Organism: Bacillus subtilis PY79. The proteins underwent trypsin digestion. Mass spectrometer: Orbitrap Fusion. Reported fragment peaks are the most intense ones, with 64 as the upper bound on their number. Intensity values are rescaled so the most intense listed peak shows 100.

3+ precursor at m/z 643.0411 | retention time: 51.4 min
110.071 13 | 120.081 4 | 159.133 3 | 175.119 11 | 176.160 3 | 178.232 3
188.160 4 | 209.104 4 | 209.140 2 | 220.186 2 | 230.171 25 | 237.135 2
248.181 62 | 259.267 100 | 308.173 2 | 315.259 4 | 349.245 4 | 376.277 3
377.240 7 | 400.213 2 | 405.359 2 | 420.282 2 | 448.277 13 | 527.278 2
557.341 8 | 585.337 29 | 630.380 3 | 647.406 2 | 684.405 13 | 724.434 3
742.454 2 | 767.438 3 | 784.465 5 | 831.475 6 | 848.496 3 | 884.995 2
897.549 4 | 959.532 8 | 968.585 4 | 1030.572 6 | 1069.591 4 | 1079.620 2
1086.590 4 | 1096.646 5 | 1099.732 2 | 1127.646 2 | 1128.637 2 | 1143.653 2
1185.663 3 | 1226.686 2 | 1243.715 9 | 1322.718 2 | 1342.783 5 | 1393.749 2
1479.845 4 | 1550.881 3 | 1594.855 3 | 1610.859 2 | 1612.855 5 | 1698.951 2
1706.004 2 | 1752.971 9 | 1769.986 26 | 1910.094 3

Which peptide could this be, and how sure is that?
(+229.16)-FAHVFQAIHK(+229.16)DR (near certain)

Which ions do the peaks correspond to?
imm. H (110.071), imm. F (120.081), y1 (175.119), whole tag (230.171), internal-AHV (308.173), a1 (349.245), b1 (377.240), a2 (420.282), b2 (448.277), a3 (557.341), b3 (585.337), y3-NH3 (630.380), y3 (647.406), b4 (684.405), y4-NH3 (767.438), y4 (784.465), b5 (831.475), y5 (897.549), b6 (959.532), y6 (968.585), b7 (1030.572), y7-NH3 (1079.620), y7 (1096.646), b8 (1143.653), y8-NH3 (1226.686), y8 (1243.715), y9 (1342.783), y10 (1479.845), y11 (1550.881)

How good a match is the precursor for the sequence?
Theory gives m/z 643.0404; the error is then +1.1 ppm.

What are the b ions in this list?
b1, b2, b3, b4, b5, b6, b7 and b8.